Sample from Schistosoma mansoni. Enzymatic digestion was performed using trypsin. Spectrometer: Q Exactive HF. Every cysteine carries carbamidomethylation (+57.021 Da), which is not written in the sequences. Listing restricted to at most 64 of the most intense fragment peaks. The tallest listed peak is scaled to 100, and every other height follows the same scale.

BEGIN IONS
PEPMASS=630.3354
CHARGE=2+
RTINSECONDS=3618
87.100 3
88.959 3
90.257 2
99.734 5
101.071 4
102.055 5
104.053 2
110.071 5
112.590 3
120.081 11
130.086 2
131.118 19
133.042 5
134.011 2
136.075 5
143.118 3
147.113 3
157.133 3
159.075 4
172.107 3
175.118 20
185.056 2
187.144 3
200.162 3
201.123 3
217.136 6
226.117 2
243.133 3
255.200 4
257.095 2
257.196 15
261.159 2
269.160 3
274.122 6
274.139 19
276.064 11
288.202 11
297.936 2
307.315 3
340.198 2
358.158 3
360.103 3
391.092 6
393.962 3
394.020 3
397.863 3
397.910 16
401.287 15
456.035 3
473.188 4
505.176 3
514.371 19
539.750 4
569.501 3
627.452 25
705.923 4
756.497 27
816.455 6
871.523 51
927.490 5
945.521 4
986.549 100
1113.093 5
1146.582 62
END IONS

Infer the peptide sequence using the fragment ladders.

For the precursor at m/z 630.3354 in charge state 2+, the neutral mass is 1258.656 Da.

y ladder (C-terminus first), start = water + proton (19.018):
y1 175.118: +156.100 = R
y2 288.202: +113.084 = L/I
y3 401.287: +113.085 = L/I
y4 514.371: +113.084 = L/I
y5 627.452: +113.081 = L/I
y6 756.497: +129.045 = E
y7 871.523: +115.026 = D
y8 986.549: +115.026 = D
y9 1146.582: +160.033 = C(+57.02)
From the last y ion to the intact peptide (MH+): 113.08 = L/I

Matched to ICDDELIILR, 1258.659 Da calc. Telling L from I takes more than these masses.

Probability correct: 99%
Matched peaks: imm. E (102.055), imm. C(cam) (133.042), y1 (175.118), int EL (243.133), b2 (274.122), int CD (276.064), y2 (288.202), int DEL (358.158), int DDE (360.103), int CDD (391.092), y3 (401.287), int DDEL (473.188), y4 (514.371), y5 (627.452), y6 (756.497), y7 (871.523), y8 (986.549), y9 (1146.582)